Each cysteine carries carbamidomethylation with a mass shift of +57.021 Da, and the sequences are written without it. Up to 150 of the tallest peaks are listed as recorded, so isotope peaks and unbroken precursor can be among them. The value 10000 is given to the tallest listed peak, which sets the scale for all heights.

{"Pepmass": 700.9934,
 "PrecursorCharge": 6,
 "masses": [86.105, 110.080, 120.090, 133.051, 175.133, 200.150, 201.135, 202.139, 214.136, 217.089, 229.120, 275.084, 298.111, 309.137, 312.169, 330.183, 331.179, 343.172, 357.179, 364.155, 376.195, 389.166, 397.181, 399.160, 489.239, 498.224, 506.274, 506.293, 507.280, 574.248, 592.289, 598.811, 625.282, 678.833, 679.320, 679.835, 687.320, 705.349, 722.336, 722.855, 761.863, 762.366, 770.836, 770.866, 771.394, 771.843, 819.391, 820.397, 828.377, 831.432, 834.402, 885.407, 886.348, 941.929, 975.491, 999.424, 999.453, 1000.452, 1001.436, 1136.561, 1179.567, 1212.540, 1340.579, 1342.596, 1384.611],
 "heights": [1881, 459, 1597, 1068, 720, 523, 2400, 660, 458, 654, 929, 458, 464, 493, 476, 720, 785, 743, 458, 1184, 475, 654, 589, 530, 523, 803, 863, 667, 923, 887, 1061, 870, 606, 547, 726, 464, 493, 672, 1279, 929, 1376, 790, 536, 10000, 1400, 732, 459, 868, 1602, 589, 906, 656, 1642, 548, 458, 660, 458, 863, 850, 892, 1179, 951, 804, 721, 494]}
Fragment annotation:
229.120: b2+
357.179: internal-LEN
364.155: internal-TDF
489.239: y4-NH3+
506.274: y4+
574.248: b5-H2O+
598.811: y10++
678.833: y11++
705.349: b6+
722.336: y12++
761.863: y13-H2O++
762.366: y13-H2O++ isotope
770.866: y13++
820.397: b14-H2O++
828.377: y14++
831.432: y6-NH3+
834.402: b7+
941.929: y16++
975.491: y8-NH3+
1179.567: y10-NH3+
ID: DLTDFLENVLTCHVCLDICNIDPSCGFGSWRPSFR, probability 90%
PTMs: only the fixed ones
Molecular formula: C182H274N50O57S4
Precursor mass error: +4.9 ppm
Share of listed intensity explained: 43%
Bonds covered: 10 of 34
Protein: Collagen alpha-3(VI) chain (COL6A3, P12111)
Location: 2573-2607
Species: Homo sapiens
Neutral mass: 4199.917 Da

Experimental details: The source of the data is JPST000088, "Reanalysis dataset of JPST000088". Derived from Homo sapiens. Proteins were subjected to digestion with trypsin. The spectra were recorded on TripleTOF 5600.